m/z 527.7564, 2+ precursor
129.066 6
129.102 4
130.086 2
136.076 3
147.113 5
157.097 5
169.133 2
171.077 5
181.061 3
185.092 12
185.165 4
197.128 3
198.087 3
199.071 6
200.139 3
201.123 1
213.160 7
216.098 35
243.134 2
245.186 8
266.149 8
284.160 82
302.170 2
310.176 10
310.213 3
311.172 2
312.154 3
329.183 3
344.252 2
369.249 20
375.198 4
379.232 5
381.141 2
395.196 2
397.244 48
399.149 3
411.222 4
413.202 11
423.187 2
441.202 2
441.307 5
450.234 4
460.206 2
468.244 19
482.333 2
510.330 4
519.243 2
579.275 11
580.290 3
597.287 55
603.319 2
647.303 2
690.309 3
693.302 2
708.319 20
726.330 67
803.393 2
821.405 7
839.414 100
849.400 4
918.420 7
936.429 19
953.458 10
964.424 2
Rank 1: TNLEEGTYK
Confidence in the match: 0.99
Modified residues: none
Formula: C45H71N11O18
Calculated mass: 1053.4979 Da
Cleavages seen: 8 of 8
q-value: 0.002
Precursor neutral mass: 1053.498 Da
Peak assignments: 147.113 -> y1; 310.176 -> y2; 411.222 -> y3; 468.244 -> y4; 597.287 -> y5; 726.330 -> y6; 839.414 -> y7; 953.458 -> y8; 216.098 -> b2; 329.183 -> b3; 129.102 -> y1-H2O; 130.086 -> y1-NH3; 450.234 -> y4-H2O; 579.275 -> y5-H2O; 708.319 -> y6-H2O; 821.405 -> y7-H2O; 936.429 -> y8-NH3; 198.087 -> b2-H2O; 199.071 -> b2-NH3; 311.172 -> b3-H2O; 312.154 -> b3-NH3; 441.202 -> b4-NH3; 519.243 -> precursor-NH3++; 243.134 -> internal LE; 136.076 -> Imm-Y

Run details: Species of origin: Schaalia odontolytica. Proteolysis was carried out with trypsin. The mass spectrometer used for acquisition was Orbitrap Fusion.